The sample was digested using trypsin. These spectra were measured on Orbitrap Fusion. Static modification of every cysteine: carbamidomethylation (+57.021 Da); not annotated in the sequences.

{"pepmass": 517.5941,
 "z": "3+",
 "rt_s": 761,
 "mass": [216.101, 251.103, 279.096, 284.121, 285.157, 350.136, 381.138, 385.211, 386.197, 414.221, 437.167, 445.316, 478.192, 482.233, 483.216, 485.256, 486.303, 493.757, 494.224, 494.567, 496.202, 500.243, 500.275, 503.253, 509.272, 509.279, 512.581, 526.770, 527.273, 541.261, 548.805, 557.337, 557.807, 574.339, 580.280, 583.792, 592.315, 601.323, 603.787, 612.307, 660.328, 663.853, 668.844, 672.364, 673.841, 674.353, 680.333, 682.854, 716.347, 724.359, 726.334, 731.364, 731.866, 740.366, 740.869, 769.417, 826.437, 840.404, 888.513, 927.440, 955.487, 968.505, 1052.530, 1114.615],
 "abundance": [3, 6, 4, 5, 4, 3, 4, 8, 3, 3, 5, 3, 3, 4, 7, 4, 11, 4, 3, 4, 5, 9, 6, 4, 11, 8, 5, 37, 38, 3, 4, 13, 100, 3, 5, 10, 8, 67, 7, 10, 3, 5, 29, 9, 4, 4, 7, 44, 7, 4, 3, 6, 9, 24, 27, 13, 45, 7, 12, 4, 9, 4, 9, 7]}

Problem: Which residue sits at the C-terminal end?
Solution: K = lysine.

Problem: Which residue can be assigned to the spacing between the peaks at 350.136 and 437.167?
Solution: Difference 87.031, in line with serine (S) (residue mass 87.032).

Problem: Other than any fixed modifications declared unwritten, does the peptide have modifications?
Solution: No, none.

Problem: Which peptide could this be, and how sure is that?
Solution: {"ADYSPEGKEEGLKK": 0.99}

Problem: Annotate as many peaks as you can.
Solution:
y10++	557.807
y11++	601.323
y12++	682.854
y13++ 13C	740.869
y13++	740.366
y5-NH3	557.337
y8	888.513
y13-NH3++	731.866
y11-H2O++	592.315
y9++	509.279
y10	1114.615
y9-H2O++	500.275
internal YS	251.103
y13-H2O++	731.364
b4	437.167
internal PEG	284.121
y10-H2O++	548.805
y12-NH3++	674.353
internal DY	279.096
y12-H2O++	673.841
internal PEGKE	541.261
y4	445.316
b3	350.136
Likely co-fragmented peptide: SQIGNPEGPDAPNKK, 3+, precursor 517.93. Ions: y4 486.303, b5 500.243, y6 672.364, y7 769.417, y8 826.437, y9 955.487, y10 1052.530